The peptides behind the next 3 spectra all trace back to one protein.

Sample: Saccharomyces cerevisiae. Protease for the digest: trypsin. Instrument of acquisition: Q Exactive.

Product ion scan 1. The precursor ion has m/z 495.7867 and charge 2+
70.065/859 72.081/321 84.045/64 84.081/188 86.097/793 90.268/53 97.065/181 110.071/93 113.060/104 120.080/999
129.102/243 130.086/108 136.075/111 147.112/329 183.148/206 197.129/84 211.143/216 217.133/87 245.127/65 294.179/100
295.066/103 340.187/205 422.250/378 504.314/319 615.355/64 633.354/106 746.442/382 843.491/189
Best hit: FPLEPIFK, 99%
Annotated peaks:
147.112	y1 +K
294.179	y2 +F
504.314	y4 +PI
633.354	y5 +E
746.442	y6 +L
843.491	y7 +P
422.250	y7++
245.127	b2 +FP
129.102	y1-H2O
130.086	y1-NH3
217.133	a2
183.148	internal-PL-CO
211.143	internal-PL
340.187	internal-PLE
70.065	imm P
84.045	imm E-H2O
84.081	imm K-NH3
86.097	imm L/I
120.080	imm F

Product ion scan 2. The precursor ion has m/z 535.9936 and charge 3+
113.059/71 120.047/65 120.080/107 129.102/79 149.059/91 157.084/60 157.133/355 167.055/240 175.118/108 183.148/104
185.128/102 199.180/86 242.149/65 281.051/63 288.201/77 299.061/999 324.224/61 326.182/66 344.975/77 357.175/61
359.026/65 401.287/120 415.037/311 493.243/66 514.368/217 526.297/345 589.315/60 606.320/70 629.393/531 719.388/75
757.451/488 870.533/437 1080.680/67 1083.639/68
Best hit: ALLNNPLIQDIIIR, 99%
Annotated peaks:
175.118	y1 +R
288.201	y2 +I
401.287	y3 +I
514.368	y4 +I
629.393	y5 +D
757.451	y6 +Q
870.533	y7 +I
1080.680	y9 +PL
185.128	b2 +AL
526.297	b5 +LNN
606.320	b6-NH3
157.133	a2
242.149	internal-IQ
324.224	internal-PLI
357.175	internal-IQD

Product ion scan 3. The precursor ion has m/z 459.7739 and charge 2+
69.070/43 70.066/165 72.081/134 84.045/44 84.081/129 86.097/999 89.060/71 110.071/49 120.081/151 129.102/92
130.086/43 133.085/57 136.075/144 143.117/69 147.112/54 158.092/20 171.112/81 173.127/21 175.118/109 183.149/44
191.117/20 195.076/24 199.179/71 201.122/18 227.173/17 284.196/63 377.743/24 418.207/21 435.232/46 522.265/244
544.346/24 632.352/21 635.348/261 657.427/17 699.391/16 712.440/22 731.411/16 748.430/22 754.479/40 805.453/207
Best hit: IGIISPYR, 99%
Annotated peaks:
175.118	y1 +R
435.232	y3 +PY
522.265	y4 +S
635.348	y5 +I
748.430	y6 +I
805.453	y7 +G
171.112	b2 +IG
284.196	b3 +I
158.092	y1-NH3
418.207	y3-NH3
731.411	y6-NH3
143.117	a2
173.127	internal-IS-CO
199.179	internal-II-CO
201.122	internal-IS
227.173	internal-II
70.066	imm P
86.097	imm L/I
136.075	imm Y

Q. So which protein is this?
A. Helicase SEN1 (SEN1, Q00416).